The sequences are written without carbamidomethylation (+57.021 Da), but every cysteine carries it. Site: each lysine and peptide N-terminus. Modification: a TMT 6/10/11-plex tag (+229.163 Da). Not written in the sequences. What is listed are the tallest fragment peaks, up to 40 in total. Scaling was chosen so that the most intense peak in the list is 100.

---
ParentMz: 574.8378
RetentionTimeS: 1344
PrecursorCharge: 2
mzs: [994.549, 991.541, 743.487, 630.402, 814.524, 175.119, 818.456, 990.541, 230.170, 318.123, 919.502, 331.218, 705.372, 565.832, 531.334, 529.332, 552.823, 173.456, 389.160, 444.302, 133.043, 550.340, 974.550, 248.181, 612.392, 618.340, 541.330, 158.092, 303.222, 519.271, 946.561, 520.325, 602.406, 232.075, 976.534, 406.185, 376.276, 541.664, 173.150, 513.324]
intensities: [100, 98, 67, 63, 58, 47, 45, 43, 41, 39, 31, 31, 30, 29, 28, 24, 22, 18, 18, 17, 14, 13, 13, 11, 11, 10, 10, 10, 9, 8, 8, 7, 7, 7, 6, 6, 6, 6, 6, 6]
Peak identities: 175.12 = y1, 406.19 = y3, 519.27 = y4, 618.34 = y5, 705.37 = y6, 818.46 = y7, 331.22 = b1, 444.30 = b2, 531.33 = b3, 630.40 = b4, 743.49 = b5, 814.52 = b6, 974.55 = b7, 158.09 = y1-NH3, 318.12 = y2-NH3, 389.16 = y3-NH3, 513.32 = b3-H2O, 612.39 = b4-H2O, 303.22 = a1, 602.41 = a4, 946.56 = a7, 565.83 = prec-H2O++, 232.08 = internal AC, 133.04 = C(cam) immonium, 230.17 = tag ion
Candidate: TLSVLACR
Match probability: 99%
Molecular formula: C46[13C]4H90N13[15N]O14S
Calculated mass: 1147.6586 Da
Precursor error: +2.1 ppm
Share of listed intensity explained: 61%
Bonds covered: 7 of 7
Source protein: Ethanolamine-phosphate cytidylyltransferase (PCYT2, Q99447)
Location: 272-279
Species: Homo sapiens
Residues whose order the peaks leave open: none

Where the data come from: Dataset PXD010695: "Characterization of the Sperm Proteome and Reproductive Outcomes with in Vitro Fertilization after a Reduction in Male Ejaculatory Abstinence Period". This one is from Homo sapiens. Recorded for this sample: material: sperm from semen; clinical group: normal. Enzymatic digestion was performed using trypsin. Instrument and fragmentation method: Orbitrap Fusion, HCD.